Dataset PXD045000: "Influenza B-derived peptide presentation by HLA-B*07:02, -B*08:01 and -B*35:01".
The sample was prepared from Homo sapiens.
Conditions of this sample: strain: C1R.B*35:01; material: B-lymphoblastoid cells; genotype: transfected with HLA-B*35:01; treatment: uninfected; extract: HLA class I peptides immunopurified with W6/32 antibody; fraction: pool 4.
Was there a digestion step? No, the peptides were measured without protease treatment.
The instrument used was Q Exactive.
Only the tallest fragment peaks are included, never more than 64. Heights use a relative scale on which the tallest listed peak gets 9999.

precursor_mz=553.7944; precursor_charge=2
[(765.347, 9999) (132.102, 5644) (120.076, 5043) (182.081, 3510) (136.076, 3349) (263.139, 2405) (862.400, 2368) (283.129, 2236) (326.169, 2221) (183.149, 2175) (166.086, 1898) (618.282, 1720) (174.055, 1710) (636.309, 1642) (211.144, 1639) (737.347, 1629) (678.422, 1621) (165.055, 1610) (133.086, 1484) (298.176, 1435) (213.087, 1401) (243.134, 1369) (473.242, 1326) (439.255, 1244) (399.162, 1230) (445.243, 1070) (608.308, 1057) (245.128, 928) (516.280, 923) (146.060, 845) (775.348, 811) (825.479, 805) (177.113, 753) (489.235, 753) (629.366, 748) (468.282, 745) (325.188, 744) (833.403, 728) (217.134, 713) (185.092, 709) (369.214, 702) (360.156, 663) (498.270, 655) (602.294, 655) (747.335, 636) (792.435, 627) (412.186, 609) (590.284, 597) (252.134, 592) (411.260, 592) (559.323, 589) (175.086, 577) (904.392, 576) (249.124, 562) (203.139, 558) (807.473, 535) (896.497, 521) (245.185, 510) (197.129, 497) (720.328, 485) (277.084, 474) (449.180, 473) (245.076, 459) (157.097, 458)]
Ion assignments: y1 +L 132.102, y2 +I 245.185, b2 +FP 245.128, b3 +D 360.156, b4 +L 473.242, b5 +Y 636.309, b6 +E 765.347, b7 +P 862.400, b5-H2O 618.282, b6-H2O 747.335, a2 217.134, a4 445.243, a5 608.308, a6 737.347, int PDL 326.169, int PDLY 489.235, immonium Y 136.076
Candidates:
* FPDLYEPIL (prob. 99%)
Explained intensity: 41%
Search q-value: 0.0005
Species: Homo sapiens